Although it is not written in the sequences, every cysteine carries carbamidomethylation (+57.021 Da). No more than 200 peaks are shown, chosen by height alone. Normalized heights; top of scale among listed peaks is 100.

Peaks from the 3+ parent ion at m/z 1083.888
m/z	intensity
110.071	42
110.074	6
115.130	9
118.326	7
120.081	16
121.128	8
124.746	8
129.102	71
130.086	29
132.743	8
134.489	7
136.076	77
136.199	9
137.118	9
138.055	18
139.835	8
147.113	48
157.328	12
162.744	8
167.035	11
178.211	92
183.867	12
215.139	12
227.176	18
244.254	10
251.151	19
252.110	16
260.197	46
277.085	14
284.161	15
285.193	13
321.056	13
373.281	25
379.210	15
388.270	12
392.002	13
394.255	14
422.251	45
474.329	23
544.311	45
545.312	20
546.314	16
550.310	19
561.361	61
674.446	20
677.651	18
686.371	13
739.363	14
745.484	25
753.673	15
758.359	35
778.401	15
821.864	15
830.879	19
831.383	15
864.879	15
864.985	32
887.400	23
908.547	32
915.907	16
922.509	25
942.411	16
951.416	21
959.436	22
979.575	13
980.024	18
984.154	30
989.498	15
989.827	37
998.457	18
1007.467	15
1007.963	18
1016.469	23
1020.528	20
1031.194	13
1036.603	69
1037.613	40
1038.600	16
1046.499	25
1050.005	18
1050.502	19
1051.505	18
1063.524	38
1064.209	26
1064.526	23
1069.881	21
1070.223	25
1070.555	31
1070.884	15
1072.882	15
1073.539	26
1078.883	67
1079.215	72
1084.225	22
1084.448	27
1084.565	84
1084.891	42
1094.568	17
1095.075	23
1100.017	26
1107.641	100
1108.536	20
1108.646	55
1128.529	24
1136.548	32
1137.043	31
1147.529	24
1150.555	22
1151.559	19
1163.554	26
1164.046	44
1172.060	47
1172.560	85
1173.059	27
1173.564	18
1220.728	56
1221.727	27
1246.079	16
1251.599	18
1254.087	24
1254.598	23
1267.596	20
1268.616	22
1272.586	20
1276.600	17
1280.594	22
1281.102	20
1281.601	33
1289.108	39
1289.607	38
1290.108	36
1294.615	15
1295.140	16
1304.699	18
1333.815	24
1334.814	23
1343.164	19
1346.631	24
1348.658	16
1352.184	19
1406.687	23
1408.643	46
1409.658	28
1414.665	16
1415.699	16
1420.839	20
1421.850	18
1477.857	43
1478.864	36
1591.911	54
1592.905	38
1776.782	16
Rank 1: [+42.0106]-KIHQNN[+0.9840]GLDTENNHNGSLLAGAYAISTLIK (confidence 80%); alternatively [+42.0106]-KIHQN[+0.9840]NGLDTENNHNGSLLAGAYAISTLIK (confidence 10%)
Localization is not certain.
Peak annotations for the first candidate: 147.113 (y1) | 260.197 (y2) | 373.281 (y3) | 474.329 (y4) | 561.361 (y5) | 674.446 (y6) | 745.484 (y7) | 908.547 (y8) | 979.575 (y9) | 1036.603 (y10) | 1107.641 (y11) | 1220.728 (y12) | 1333.815 (y13) | 1420.839 (y14) | 1477.857 (y15) | 1591.911 (y16) | 864.985 (y17 2+) | 989.498 (y28 3+) | 1063.524 (b9) | 129.102 (y1-H2O) | 130.086 (y1-NH3) | 1406.687 (y27-NH3 2+) | 1046.499 (b9-NH3) | 1147.529 (b10-NH3) | 379.210 (int IHQ) | 110.071 (immonium H) | 136.076 (immonium Y) | 989.827 (y28 3+ iso1) | 1037.613 (y10 iso1) | 1038.600 (y10 iso2) | 1064.526 (b9 iso1) | 1108.646 (y11 iso1) | 1221.727 (y12 iso1) | 1334.814 (y13 iso1) | 1421.850 (y14 iso1) | 1478.864 (y15 iso1) | 1592.905 (y16 iso1)

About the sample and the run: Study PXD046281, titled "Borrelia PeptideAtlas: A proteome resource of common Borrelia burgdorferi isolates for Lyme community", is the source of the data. Material from Borreliella burgdorferi was analysed. Sample conditions: run type: fraction series; strain: B31-5A4; extract: total proteome, high pH reversed-phase fractionation; fraction: fraction 9.